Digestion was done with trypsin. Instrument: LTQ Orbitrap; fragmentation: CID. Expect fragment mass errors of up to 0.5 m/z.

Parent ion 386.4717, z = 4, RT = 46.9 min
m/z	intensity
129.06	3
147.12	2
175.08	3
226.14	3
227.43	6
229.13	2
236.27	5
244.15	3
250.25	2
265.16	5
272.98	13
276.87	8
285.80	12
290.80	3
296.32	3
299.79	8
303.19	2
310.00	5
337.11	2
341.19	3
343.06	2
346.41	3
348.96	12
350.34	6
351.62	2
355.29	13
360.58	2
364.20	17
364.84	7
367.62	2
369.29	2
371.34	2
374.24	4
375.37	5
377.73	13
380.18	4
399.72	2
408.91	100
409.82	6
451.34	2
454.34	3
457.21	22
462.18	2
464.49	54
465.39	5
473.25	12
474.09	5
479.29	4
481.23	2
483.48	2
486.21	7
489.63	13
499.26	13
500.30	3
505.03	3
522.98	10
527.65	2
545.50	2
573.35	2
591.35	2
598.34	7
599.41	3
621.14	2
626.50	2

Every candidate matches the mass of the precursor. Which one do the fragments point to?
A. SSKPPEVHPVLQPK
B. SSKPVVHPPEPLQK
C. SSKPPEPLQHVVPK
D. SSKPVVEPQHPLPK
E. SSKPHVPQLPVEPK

D fits best. Match counts for b and y ions: 11 for A, 15 for B, 12 for C, 24 for D and 11 for E.

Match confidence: firm, 99%
Identified fragments: 408.91 [y7++]; 464.49 [y8-H2O++]; 457.21 [y12+++]; 364.20 [b7++ or b10+++]; 499.26 [b5]; 355.29 [b7-H2O++]; 272.98 [y7+++]; 348.96 [y9+++]; 473.25 [y8++]; 522.98 [y9++]; 299.79 [b6++]; 598.34 [b6]; 175.08 [b2]; 500.30 [b5 M+1]; 244.15 [y2]; 454.34 [y4]; 599.41 [b6 M+1]; 591.35 [y5]